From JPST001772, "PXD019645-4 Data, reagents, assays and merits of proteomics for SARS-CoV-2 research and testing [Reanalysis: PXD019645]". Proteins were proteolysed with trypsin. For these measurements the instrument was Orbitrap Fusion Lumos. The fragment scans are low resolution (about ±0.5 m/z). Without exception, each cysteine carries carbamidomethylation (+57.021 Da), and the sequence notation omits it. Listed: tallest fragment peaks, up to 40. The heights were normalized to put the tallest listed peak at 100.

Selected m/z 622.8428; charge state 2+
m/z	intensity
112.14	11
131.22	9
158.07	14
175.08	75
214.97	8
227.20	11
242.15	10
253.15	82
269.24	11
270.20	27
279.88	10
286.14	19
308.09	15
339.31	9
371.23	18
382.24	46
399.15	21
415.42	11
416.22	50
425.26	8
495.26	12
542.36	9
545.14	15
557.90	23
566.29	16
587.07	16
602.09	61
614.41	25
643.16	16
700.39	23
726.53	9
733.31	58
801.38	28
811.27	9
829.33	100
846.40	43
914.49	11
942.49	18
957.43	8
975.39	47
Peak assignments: {"158.07": "y1-NH3", "175.08": "y1", "242.15": "a2", "253.15": "b2-NH3", "270.20": "b2", "286.14": "y2-NH3", "371.23": "a3", "382.24": "b3-NH3", "399.15": "b3", "416.22": "y3", "495.26": "b4-NH3", "545.14": "y4", "566.29": "y9 2+", "602.09": "y5", "700.39": "b6", "733.31": "y6", "801.38": "a7", "811.27": "b7-H2O", "829.33": "b7", "846.40": "y7", "914.49": "a8", "942.49": "b8", "957.43": "y8-H2O", "975.39": "y8"}
ID: LRELMGELQR (99%)
Mods: none
Calculated mass: 1243.6707 Da
Share of listed intensity explained: 80%
Bond coverage: 9 of 9
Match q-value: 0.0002
Stretches of unproven order: none